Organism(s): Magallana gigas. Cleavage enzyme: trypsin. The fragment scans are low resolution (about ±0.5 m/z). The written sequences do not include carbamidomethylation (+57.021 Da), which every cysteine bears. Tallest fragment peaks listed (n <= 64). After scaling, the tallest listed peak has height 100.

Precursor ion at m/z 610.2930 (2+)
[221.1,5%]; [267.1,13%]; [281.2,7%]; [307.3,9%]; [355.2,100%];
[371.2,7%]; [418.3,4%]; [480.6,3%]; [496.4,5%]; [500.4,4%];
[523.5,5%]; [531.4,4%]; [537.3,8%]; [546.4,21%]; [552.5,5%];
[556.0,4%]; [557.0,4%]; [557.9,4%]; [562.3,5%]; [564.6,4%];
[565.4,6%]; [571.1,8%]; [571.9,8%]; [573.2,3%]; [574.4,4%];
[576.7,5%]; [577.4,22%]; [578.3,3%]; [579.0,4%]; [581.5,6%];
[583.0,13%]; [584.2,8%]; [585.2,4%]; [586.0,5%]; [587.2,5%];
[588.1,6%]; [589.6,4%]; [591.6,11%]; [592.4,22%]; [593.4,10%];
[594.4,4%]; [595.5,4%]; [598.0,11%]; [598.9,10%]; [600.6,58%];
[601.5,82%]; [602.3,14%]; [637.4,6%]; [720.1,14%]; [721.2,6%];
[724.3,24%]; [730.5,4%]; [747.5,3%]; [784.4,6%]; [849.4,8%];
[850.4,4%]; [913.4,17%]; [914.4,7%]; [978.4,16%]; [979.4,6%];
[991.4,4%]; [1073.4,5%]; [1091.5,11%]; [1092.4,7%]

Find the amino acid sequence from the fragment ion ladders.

Precursor at m/z 610.2930 and 2+, hence neutral mass 1218.571 Da.

y fragments, read from the C-terminus, starting with one water and one proton (19.018):
y2 307.3: +288.3 = perhaps C(+57.02) + K/Q (order unknown)
y? 849.4: +542.1 = a gap (residues unknown)
y? 978.4: +129.0 = E
y? 1091.5: +113.1 = L/I
MH+ minus the last y ion: 128.1 = K/Q

b ions, from the N-terminus, starting at a proton (1.007):
b? 371.2: +370.2 = a gap (residues unknown)
b? 500.4: +129.2 = E
b? 637.4: +137.0 = H
b? 784.4: +147.0 = F
b? 913.4: +129.0 = E
End of the b ladder to MH+ - H2O: 288.2 = perhaps C(+57.02) + K/Q (order unknown)

These steps get as far as (K/Q)LEEHFE<gap 288.3>, leaving the gaps open. Any L could be I.

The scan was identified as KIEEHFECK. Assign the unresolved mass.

The gap of 288.3 is C(cam)K, calculated 288.126.
Calculated mass 1218.570 Da; observed 1218.571 Da.

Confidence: 99%
Ion assignments: precursor-H2O^2+ = 601.5 | y8^2+ = 546.4 | b7 = 913.4 | y7 = 978.4 | y8 = 1091.5 | y2 = 307.3 | b8^2+ or y8-H2O^2+ = 537.3 | y6 = 849.4 | y8 isotope = 1092.4 | b7 isotope = 914.4 | b3 = 371.2 | b5 = 637.4 | b6 = 784.4 | y7 isotope = 979.4 | b4 = 500.4 | y3-H2O = 418.3 | y6 isotope = 850.4